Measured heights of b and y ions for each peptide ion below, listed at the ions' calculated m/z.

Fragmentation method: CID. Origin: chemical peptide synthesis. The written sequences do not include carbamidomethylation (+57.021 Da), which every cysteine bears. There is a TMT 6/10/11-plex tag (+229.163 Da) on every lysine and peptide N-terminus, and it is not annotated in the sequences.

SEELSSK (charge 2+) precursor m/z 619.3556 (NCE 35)
mz=317.202 int=17 "b1"
mz=332.216 int=2 "y4(2+)"
mz=376.276 int=59 "y1"
mz=396.737 int=4 "y5(2+)"
mz=446.245 int=48 "b2"
mz=461.258 int=7 "y6(2+)"
mz=463.308 int=36 "y2"
mz=550.340 int=65 "y3"
mz=575.287 int=100 "b3"
mz=663.424 int=61 "y4"
mz=688.371 int=48 "b4"
mz=775.404 int=28 "b5"
mz=792.466 int=51 "y5"
mz=862.436 int=17 "b6"
mz=921.509 int=23 "y6"

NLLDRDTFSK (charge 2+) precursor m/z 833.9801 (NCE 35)
mz=344.213 int=9 "b1"
mz=376.276 int=13 "y1"
mz=457.297 int=10 "b2"
mz=463.308 int=10 "y2"
mz=478.772 int=2 "b6(2+)"
mz=491.780 int=53 "y6(2+)"
mz=549.293 int=2 "y7(2+)"
mz=570.381 int=10 "b3"
mz=602.830 int=1 "b8(2+)"
mz=605.835 int=2 "y8(2+)"
mz=610.376 int=10 "y3"
mz=646.346 int=5 "b9(2+)"
mz=662.377 int=7 "y9(2+)"
mz=685.408 int=100 "b4"
mz=711.424 int=74 "y4"
mz=826.451 int=58 "y5"
mz=841.509 int=3 "b5"
mz=956.536 int=53 "b6"
mz=982.552 int=75 "y6"
mz=1057.584 int=1 "b7"
mz=1097.579 int=5 "y7"
mz=1204.652 int=4 "b8"
mz=1210.663 int=4 "y8"
mz=1291.684 int=6 "b9"
mz=1323.747 int=3 "y9"

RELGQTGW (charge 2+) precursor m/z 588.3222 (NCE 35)
mz=205.097 int=18 "y1"
mz=262.119 int=18 "y2"
mz=343.213 int=7 "b4(2+)"
mz=363.166 int=10 "y3"
mz=386.271 int=16 "b1"
mz=407.243 int=27 "b5(2+)"
mz=457.766 int=33 "b6(2+)"
mz=486.277 int=100 "b7(2+)"
mz=491.225 int=4 "y4"
mz=515.314 int=40 "b2"
mz=548.246 int=16 "y5"
mz=628.398 int=15 "b3"
mz=661.330 int=10 "y6"
mz=685.419 int=12 "b4"
mz=790.373 int=3 "y7"
mz=813.478 int=27 "b5"
mz=914.526 int=8 "b6"
mz=971.547 int=15 "b7"